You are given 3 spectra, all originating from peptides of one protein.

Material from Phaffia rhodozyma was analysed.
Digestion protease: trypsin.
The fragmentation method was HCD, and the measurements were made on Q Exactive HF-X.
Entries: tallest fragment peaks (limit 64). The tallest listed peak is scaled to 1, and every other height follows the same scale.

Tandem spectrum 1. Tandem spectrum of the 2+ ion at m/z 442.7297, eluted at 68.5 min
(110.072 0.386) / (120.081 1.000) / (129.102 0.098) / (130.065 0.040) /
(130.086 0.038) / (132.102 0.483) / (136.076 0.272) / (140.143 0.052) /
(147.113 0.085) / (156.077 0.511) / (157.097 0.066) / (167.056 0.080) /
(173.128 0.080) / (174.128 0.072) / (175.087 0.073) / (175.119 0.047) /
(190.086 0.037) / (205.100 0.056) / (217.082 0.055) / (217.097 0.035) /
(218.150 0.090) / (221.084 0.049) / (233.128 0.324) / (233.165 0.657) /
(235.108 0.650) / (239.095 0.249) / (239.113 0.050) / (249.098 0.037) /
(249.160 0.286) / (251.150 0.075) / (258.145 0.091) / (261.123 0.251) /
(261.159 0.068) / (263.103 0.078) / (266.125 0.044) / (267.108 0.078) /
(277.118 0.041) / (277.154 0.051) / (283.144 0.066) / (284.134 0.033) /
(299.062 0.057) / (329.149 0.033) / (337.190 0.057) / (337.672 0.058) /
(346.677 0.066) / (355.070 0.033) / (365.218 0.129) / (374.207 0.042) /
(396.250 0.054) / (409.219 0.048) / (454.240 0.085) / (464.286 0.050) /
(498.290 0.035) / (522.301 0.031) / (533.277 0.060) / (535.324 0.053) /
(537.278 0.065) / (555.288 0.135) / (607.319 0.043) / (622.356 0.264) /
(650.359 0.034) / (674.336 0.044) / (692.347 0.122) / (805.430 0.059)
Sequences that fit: {"DFSAVFAK": "secure, 99%"}
Explained peaks: 120.081 is imm(F); 129.102 is y1-H2O; 130.086 is y1-NH3; 147.113 is y1; 218.150 is y2; 235.108 is a2; 258.145 is internal SAV; 263.103 is b2; 365.218 is y3; 464.286 is y4; 535.324 is y5; 622.356 is y6

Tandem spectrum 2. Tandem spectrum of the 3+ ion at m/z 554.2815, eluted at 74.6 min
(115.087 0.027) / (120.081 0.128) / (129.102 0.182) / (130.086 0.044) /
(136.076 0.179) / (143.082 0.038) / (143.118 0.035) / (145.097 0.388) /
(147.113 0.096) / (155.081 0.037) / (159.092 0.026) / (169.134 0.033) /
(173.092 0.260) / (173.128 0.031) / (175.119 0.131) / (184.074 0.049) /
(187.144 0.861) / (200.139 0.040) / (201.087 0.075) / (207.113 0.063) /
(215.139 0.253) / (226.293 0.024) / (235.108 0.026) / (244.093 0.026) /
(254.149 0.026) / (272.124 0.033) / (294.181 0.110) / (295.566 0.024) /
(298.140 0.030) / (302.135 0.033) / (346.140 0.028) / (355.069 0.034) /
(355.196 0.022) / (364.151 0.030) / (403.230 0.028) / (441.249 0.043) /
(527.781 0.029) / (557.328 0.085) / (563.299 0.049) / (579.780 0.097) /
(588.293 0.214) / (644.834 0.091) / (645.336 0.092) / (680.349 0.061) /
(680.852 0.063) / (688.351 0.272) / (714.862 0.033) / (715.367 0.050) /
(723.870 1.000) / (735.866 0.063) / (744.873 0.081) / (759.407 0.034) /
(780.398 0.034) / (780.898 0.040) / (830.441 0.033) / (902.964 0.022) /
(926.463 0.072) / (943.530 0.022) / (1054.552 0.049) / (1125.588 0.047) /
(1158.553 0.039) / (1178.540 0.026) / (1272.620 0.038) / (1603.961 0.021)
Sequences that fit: {"TAEAYAKDEQLFFK": "secure, 99%"}
Explained peaks: 120.081 is imm(F); 129.102 is y1-H2O; 130.086 is y1-NH3; 136.076 is imm(Y); 145.097 is a2; 147.113 is y1; 155.081 is b2-H2O; 173.092 is b2; 272.124 is internal AEA; 294.181 is y2; 302.135 is b3; 346.140 is internal EAY-H2O; 364.151 is internal EAY; 441.249 is y3; 527.781 is y8++; 563.299 is y9++; 644.834 is y10++; 645.336 is y10++ isotope; 680.349 is y11++; 680.852 is y11++ isotope; 735.866 is y12-H2O++; 744.873 is y12++; 780.398 is y13++; 780.898 is y13++ isotope; 926.463 is y7; 1054.552 is y8; 1125.588 is y9

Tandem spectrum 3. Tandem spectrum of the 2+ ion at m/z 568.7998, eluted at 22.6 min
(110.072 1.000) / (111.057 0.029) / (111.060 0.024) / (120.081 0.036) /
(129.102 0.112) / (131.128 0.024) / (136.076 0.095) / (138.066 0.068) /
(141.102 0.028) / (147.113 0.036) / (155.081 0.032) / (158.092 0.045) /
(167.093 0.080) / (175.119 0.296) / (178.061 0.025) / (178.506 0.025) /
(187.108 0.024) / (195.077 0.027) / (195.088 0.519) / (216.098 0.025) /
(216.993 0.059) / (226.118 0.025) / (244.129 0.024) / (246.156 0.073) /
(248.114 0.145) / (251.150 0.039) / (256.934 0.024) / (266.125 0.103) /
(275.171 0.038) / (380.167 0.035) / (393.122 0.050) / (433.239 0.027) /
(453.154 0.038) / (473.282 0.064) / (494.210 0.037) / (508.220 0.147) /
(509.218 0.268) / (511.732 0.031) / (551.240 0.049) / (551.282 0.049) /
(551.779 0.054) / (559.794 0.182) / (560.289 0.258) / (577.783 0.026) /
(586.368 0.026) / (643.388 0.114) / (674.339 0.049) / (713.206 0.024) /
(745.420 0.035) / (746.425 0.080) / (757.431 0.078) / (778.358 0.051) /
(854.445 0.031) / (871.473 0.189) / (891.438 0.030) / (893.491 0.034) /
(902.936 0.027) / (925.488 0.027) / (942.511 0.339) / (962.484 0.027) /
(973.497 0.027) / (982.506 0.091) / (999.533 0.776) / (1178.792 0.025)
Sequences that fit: {"HGANNGLNLAR": "secure, 99%"}
Explained peaks: 110.072 is imm(H); 158.092 is y1-NH3; 167.093 is a2; 175.119 is y1; 195.088 is b2; 246.156 is y2; 248.114 is b3-H2O; 266.125 is b3; 380.167 is b4; 473.282 is y4; 494.210 is b5; 559.794 is precursor-H2O++; 560.289 is precursor-NH3++; 586.368 is y5; 643.388 is y6; 757.431 is y7; 778.358 is b8; 854.445 is y8-NH3; 871.473 is y8; 891.438 is b9; 925.488 is y9-NH3; 942.511 is y9; 962.484 is b10; 982.506 is y10-NH3; 999.533 is y10

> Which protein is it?
Peroxidase (A0A0F7SN55).

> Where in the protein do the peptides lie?
HGANNGLNLAR (163-173), TAEAYAKDEQLFFK (332-345), DFSAVFAK (346-353).

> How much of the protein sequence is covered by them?
They cover 33 of 384 residues (9%).